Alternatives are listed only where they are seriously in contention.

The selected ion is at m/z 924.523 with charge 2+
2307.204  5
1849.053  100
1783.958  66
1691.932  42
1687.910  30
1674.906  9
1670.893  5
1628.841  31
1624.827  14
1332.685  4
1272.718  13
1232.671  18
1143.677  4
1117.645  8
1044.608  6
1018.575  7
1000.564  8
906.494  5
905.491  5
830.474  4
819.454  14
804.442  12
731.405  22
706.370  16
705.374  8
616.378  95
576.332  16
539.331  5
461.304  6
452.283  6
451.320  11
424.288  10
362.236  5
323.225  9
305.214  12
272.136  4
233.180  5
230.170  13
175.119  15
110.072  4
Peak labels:
| m/z | ion |
|---|---|
| 175.119 | y1+ +R |
| 616.378 | y5+ |
| 731.405 | y6+ +N[Deamidated] |
| 830.474 | y7+ +V |
| 1044.608 | y9+ +TI |
| 1143.677 | y10+ +V |
| 1272.718 | y11+ +E |
| 362.236 | b1+ +[TMTpro]-G |
| 461.304 | b2+ +V |
| 576.332 | b3+ +D |
| 705.374 | b4+ +E |
| 804.442 | b5+ +V |
| 905.491 | b6+ +T |
| 1018.575 | b7+ +I |
| 1117.645 | b8+ +V |
| 1232.671 | b9+ +N[Deamidated] |
| 272.136 | y2-NH3+ |
| 1000.564 | b7-H2O+ |
| 305.214 | whole tag |
| 906.494 | b6+ isotope |
First choice: [TMTpro]-GVDEVTIVN[Deamidated]LLTNR (near certain, 99%)
Elemental formula: C74[13C]7H139N19[15N]2O27
Calculated monoisotopic mass: 1847.0325 Da
Bonds covered: 10 of 13
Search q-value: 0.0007
From protein: Annexin (ANXA2, A0A9F2WG30)
Protein positions: 51-64
Neutral mass: 1847.031 Da

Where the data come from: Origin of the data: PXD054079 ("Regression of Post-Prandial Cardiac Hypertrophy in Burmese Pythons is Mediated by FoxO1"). Organism of origin: Python bivittatus. Experimental condition: material: heart ventricle tissue; mixed: pooled feeding timepoints (TMT multiplex). Digestion enzyme: trypsin. MS/MS acquired on Q Exactive HF-X. Fragment peaks have been charge-reduced to 1+ wherever their charge could be determined.